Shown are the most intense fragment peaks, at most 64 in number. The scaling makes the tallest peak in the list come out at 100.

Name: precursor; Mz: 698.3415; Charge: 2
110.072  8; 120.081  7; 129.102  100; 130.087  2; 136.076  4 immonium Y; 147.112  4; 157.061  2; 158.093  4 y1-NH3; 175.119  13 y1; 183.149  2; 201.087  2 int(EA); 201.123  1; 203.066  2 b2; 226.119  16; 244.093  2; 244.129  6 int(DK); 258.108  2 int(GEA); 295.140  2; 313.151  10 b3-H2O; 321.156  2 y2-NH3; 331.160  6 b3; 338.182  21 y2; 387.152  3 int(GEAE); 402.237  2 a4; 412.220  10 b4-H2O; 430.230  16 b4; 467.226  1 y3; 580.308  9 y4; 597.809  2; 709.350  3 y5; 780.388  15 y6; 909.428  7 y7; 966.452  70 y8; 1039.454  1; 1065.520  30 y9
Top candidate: SDKVGEAEIEYR
Posterior probability: 99%
PTMs: none | Calculated monoisotopic mass: 1394.6678 Da | Precursor error: +0.5 ppm | Intensity explained: 62% | Cleavages seen: 10 of 11 | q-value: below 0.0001 | Neutral mass: 1394.668 Da | Residues the ladder does not order: S1-D2

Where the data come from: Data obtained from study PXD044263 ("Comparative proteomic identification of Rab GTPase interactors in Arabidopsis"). This sample is of Arabidopsis thaliana origin. Proteins were subjected to digestion with trypsin. Acquired on Q Exactive.